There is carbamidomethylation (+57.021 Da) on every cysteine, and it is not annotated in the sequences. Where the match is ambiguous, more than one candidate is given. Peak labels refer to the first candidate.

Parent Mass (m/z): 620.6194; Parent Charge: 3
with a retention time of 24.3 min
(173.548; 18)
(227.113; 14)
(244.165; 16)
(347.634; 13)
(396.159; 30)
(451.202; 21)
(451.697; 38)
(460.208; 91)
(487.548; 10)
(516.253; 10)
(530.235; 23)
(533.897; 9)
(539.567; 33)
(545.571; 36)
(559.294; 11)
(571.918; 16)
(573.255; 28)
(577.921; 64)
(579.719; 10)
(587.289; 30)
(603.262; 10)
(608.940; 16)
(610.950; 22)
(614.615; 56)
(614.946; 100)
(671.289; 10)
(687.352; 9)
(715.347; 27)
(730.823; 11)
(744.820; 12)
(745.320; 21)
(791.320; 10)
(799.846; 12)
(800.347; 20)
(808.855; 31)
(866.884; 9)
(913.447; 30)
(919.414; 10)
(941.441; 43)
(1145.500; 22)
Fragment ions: -
Top hit: not identified
Precursor neutral mass: 1858.836 Da

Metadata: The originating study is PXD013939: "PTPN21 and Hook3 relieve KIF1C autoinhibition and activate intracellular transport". Sample origin: Homo sapiens. Cleaved with trypsin. Tandem mass spectra were obtained on Orbitrap Fusion.